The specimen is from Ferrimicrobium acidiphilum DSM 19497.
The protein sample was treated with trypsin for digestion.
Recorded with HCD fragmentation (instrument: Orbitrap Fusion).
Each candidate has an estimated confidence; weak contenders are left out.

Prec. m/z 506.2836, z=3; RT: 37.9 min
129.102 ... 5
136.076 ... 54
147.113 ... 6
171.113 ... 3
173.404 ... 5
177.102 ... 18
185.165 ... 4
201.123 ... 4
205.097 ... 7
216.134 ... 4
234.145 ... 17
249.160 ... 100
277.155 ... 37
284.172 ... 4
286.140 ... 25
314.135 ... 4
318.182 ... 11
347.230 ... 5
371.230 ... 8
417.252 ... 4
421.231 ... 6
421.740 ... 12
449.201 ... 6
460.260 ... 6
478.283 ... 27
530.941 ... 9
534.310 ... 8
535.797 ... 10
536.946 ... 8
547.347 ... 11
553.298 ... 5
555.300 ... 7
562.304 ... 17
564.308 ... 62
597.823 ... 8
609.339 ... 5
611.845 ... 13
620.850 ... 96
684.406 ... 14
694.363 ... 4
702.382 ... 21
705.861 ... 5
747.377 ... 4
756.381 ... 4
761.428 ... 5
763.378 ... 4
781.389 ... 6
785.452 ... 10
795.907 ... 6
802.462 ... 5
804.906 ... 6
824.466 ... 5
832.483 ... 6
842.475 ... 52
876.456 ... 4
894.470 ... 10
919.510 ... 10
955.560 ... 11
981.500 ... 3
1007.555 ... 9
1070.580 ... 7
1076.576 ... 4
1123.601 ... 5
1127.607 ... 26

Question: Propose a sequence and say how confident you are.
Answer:
1. LYLGDIGTHSLLSK: 99%

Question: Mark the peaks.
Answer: 129.102 (y1-18) | 136.076 (immonium Y) | 147.113 (y1) | 171.113 (int. LG) | 201.123 (int. SL) | 216.134 (y2-18) | 234.145 (y2) | 249.160 (a2) | 277.155 (b2) | 286.140 (int. LGD) | 347.230 (y3) | 421.740 (y8^2) | 449.201 (int. YLGD) | 478.283 (y9^2) | 535.797 (y10^2) | 547.347 (y5) | 555.300 (y11-18^2) | 564.308 (y11^2) | 611.845 (y12-18^2) | 620.850 (y12^2) | 684.406 (y6) | 702.382 (y13^2) | 785.452 (y7) | 824.466 (y8-18) | 842.475 (y8) | 955.560 (y9) | 1070.580 (y10) | 1127.607 (y11)
Probably co-isolated: GFIVPTDTAGFSANLIHHK [z=4] - 205.097 (b2) | 284.172 (y2) | 318.182 (b3) | 417.252 (b4) | 421.231 (y3) | 832.483 (y7) | 919.510 (y8) | 1123.601 (y10)